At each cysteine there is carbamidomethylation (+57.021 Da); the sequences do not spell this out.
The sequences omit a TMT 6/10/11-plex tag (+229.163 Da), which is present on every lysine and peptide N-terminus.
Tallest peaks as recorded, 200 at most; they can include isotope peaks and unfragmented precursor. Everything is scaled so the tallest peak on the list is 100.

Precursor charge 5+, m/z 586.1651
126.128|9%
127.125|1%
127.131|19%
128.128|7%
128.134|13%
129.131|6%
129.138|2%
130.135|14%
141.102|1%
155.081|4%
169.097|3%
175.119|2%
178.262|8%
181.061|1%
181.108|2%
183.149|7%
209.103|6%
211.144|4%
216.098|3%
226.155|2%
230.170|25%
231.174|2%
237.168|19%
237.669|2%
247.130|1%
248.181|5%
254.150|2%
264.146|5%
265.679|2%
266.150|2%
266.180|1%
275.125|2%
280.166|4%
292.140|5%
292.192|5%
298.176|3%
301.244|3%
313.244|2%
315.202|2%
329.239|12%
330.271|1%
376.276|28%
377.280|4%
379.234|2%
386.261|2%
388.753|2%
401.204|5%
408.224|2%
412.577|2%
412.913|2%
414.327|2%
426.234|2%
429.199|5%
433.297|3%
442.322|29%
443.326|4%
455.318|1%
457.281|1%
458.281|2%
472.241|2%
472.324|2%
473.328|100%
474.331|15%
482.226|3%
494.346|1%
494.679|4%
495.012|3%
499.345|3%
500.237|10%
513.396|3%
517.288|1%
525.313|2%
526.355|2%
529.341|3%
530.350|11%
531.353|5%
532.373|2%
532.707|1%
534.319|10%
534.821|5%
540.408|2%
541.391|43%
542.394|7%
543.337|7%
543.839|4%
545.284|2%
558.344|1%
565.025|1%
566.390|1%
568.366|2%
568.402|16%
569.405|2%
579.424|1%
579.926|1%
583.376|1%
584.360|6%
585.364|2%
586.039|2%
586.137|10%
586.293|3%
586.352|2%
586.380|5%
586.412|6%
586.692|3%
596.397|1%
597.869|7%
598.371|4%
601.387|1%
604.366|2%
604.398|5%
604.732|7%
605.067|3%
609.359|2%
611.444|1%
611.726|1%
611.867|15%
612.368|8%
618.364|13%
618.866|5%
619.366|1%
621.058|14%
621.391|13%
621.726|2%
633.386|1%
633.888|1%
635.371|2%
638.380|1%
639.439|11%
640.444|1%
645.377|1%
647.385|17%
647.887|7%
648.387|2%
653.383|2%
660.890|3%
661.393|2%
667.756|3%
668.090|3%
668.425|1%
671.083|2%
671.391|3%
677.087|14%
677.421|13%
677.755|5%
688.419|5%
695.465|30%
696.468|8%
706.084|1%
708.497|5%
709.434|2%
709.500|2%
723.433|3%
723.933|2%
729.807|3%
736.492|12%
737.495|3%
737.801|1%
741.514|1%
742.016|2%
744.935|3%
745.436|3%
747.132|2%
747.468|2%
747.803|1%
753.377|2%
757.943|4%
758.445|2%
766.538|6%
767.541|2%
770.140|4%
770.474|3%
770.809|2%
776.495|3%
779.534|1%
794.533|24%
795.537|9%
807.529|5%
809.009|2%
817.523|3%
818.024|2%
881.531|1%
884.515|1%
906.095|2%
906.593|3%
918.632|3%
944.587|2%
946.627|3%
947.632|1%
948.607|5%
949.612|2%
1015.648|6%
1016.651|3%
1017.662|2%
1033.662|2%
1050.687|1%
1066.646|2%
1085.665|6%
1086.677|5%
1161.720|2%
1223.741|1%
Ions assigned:
376.276,y1
473.328,y2
237.168,y2++
601.387,y3
688.419,y4
1066.646,y8
817.523,y11++
329.239,b1
442.322,b2
541.391,b3
695.465,b5
794.533,b6
948.607,b8
1085.665,b9
543.337,b9++
611.867,b10++
647.385,b11++
621.058,b14+++
677.087,b16+++
709.434,b17+++
747.132,b18+++
455.318,y2-H2O
583.376,y3-H2O
584.360,y3-NH3
671.391,y4-NH3
881.531,y6-NH3
525.313,y8-NH3++
809.009,y11-NH3++
638.380,b11-H2O++
301.244,a1
414.327,a2
513.396,a3
766.538,a6
141.102,internal AP-CO
155.081,internal PG
169.097,internal AP
181.108,internal HA-CO
183.149,internal PI-CO
209.103,internal HA
211.144,internal PI
216.098,internal SQ
247.130,internal HH-CO
254.150,internal VPG
266.150,internal PAP
275.125,internal HH
280.166,internal PLS-H2O
292.140,internal PGH
298.176,internal PLS
379.234,internal PAPL
408.224,internal PGVPG
426.234,internal PLSQ
429.199,internal PGHH
500.237,internal PGHHA
526.355,internal KPA
545.284,internal PGVPGH
568.402,internal PIK
639.439,internal APIK
736.492,internal PIKPA
230.170,tag ion
126.128,reporter ion
127.125,reporter ion
127.131,reporter ion
128.128,reporter ion
128.134,reporter ion
129.131,reporter ion
129.138,reporter ion
130.135,reporter ion
231.174,tag ion 13C
237.669,y2++ 13C
377.280,y1 13C
443.326,b2 13C
474.331,y2 13C
542.394,b3 13C
543.839,b9++ 13C
569.405,internal PIK 13C
585.364,y3-NH3 13C
612.368,b10++ 13C
621.391,b14+++ 13C
621.726,b14+++ 13C2
640.444,internal APIK 13C
647.887,b11++ 13C
648.387,b11++ 13C2
677.421,b16+++ 13C
677.755,b16+++ 13C2
696.468,b5 13C
737.495,internal PIKPA 13C
747.468,b18+++ 13C
747.803,b18+++ 13C2
767.541,a6 13C
795.537,b6 13C
818.024,y11++ 13C
949.612,b8 13C
1086.677,b9 13C
Ranked matches:
* VLVPGVPGHHAPIKPAPLSQPK	0.99
Calculated mass: 2925.7889 Da; Precursor error: +0.1 ppm; Matched intensity: 70%; Backbone bonds with an ion: 16 of 21; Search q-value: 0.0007; Observed mass: 2925.789 Da; Order not shown by the fragments: P4-G5, P7-G8, P12-K14, P15-A16

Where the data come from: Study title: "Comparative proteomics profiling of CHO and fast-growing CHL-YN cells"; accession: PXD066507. Sample from Cricetulus griseus. The proteins underwent trypsin digestion. The fragmentation method was HCD, and the measurements were made on Orbitrap Fusion Lumos.